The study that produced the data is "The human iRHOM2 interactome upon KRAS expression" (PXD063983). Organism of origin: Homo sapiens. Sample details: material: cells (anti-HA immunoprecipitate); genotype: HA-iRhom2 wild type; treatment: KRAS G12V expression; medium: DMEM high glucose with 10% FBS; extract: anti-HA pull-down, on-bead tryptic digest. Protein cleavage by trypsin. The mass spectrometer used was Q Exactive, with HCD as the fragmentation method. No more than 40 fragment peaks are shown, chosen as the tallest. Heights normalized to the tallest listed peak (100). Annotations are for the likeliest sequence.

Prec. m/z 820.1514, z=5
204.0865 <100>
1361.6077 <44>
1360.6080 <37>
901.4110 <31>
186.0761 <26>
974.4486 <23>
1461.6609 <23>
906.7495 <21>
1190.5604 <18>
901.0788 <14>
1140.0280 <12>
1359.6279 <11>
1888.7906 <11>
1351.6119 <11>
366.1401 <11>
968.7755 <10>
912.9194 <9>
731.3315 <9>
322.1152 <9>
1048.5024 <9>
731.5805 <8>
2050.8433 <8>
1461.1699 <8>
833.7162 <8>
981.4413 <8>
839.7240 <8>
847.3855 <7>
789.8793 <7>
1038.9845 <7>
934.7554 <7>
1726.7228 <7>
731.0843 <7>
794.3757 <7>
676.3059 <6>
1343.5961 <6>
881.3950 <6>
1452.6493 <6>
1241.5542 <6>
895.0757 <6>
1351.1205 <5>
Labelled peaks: 1048.5024 = y9; 789.8793 = y13^2+; 847.3855 = y14^2+ +D; 912.9194 = y15^2+ +M; 981.4413 = y16^2+ +H; 1140.0280 = y19^2+ +GFL; 1190.5604 = y20^2+ +T; 839.7240 = y21^3+ +H; 974.4486 = y8-17; 322.1152 = b3-17; 186.0761 = ox HexNAc-H2O; 204.0865 = ox HexNAc; 366.1401 = ox HexHexNAc; 731.0843 = Y1^4+; 906.7495 = Y0^3+; 1359.6279 = Y0^2+; 1461.1699 = Y1^2+; 731.3315 = Y1^4+ 13C; 731.5805 = Y1^4+ 13C2; 1461.6609 = Y1^2+ 13C
Likeliest peptide: SN(+1378.48)HTGFLHMDC(+57.02)EIKGRPC(+57.02)C(+57.02)IGTK, fairly high
PTMs: an N-glycan of composition HexNAc2Hex6 on N2, carbamidomethylation on C11, carbamidomethylation on C18 and carbamidomethylation on C19
Elemental formula: C164H266N38O75S4
Calculated monoisotopic mass: 4095.7052 Da
Precursor mass error: +3.8 ppm
Intensity explained: 58%
Bond coverage: 8 of 22
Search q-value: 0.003
Source protein: Inactive rhomboid protein 2 (RHBDF2, Q6PJF5)
Protein positions: 583-605
Measured neutral mass: 4095.721 Da